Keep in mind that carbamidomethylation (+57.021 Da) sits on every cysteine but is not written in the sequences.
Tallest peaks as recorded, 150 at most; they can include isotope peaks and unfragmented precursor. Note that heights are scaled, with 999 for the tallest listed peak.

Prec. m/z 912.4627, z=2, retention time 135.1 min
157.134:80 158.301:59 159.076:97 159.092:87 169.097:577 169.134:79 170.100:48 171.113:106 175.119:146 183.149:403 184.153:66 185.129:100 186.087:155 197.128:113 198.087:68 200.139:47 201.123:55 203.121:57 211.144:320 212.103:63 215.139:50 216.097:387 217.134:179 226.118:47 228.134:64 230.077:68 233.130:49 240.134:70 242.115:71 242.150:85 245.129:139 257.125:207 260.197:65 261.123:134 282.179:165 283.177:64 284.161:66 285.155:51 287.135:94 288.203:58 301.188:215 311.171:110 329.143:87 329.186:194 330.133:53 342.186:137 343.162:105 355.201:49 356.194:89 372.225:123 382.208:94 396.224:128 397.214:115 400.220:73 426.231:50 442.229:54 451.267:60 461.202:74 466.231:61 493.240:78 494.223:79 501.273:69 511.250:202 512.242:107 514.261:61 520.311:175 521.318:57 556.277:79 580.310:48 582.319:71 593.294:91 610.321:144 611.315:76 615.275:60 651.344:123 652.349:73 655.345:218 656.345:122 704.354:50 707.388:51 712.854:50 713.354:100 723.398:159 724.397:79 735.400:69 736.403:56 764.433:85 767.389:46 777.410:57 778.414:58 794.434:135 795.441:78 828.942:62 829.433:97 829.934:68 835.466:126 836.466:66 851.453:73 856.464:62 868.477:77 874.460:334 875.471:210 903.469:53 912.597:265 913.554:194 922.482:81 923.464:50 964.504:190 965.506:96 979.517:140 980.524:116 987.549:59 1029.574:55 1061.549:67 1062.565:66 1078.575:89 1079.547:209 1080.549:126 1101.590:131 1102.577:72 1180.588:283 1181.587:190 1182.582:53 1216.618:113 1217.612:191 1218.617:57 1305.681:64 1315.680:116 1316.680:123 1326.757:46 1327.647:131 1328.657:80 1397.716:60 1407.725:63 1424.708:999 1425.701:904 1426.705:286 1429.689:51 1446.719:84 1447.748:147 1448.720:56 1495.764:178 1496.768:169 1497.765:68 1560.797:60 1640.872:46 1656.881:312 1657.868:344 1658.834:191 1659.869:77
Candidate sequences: {"SAGLAPFTDEALAEYLR": "99%"}
Modifications: none
Elemental formula: C82H126N20O27
Theoretical neutral mass: 1822.9101 Da
Mass error: +0.4 ppm
Explained intensity: 36%
Cleavages seen: 15 of 16
Protein match: Haloacetate dehalogenase H-1 (dehH1, Q1LRY8)
Residues: 180-196
Assignments: 159.076 b2; 175.119 y1; 198.087 b3-H2O; 216.097 b3; 242.150 int. AGL; 282.179 int. LAP; 288.203 y2; 301.188 a4; 311.171 b4-H2O; 329.186 b4; 372.225 a5; 382.208 b5-H2O; 400.220 b5; 451.267 y3; 461.202 int. PFTD; 580.310 y4; 651.344 y5; 652.349 y5 isotope; 704.354 y12-NH3++; 712.854 y12++; 764.433 y6; 835.466 y7; 836.466 y7 isotope; 903.469 precursor-H2O++; 964.504 y8; 965.506 y8 isotope; 1079.547 y9; 1080.549 y9 isotope; 1180.588 y10; 1181.587 y10 isotope; 1182.582 y10 2nd isotope; 1327.647 y11; 1328.657 y11 isotope; 1424.708 y12; 1425.701 y12 isotope; 1426.705 y12 2nd isotope; 1495.764 y13; 1496.768 y13 isotope; 1497.765 y13 2nd isotope

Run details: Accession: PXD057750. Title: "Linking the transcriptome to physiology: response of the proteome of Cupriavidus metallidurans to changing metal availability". Sample origin: Cupriavidus metallidurans CH34. Sample conditions: medium: Tris-buffered mineral salt medium with sodium gluconate. The peptides result from digestion with trypsin. Peptides were fragmented with HCD and the spectra were recorded on Orbitrap Exploris 480.